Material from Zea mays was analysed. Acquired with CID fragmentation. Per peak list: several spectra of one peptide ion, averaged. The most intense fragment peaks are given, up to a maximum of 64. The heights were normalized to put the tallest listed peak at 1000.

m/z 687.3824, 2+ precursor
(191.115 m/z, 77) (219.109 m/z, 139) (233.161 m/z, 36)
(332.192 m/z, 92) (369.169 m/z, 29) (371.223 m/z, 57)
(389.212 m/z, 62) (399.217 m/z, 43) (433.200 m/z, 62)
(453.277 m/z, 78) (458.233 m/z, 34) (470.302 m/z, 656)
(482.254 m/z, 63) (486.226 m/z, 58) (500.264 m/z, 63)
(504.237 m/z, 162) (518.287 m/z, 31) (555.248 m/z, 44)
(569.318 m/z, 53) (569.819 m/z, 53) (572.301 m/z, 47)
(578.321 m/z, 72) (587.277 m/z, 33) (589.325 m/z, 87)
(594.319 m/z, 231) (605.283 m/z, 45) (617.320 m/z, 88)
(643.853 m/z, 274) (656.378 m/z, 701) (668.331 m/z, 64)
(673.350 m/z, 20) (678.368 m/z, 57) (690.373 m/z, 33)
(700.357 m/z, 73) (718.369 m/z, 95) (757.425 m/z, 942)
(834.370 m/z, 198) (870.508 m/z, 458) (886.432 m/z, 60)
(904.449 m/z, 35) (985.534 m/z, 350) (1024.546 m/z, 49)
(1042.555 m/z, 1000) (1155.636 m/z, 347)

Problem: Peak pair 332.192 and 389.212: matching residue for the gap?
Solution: The two peaks differ by 57.020; this matches glycine (G), residue mass 57.021.

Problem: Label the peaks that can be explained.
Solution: 191.115 a2+, 219.109 b2+, 332.192 b3+, 389.212 b4+, 399.217 internal LGDL, 433.200 internal FLGD, 453.277 y4-NH3+, 470.302 y4+, 486.226 b5-H2O+, 504.237 b5+, 569.318 y10-H2O++, 569.819 y10-H2O++ isotope, 578.321 y10++, 589.325 a6+, 617.320 b6+, 656.378 y5+, 678.368 parent-H2O++, 690.373 a7+, 700.357 b7-H2O+, 718.369 b7+, 757.425 y6+, 870.508 y7+, 886.432 b8-H2O+, 904.449 b8+, 985.534 y8+, 1024.546 y9-H2O+, 1042.555 y9+, 1155.636 y10+

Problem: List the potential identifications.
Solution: AFLGDLTWPVVR (0.99)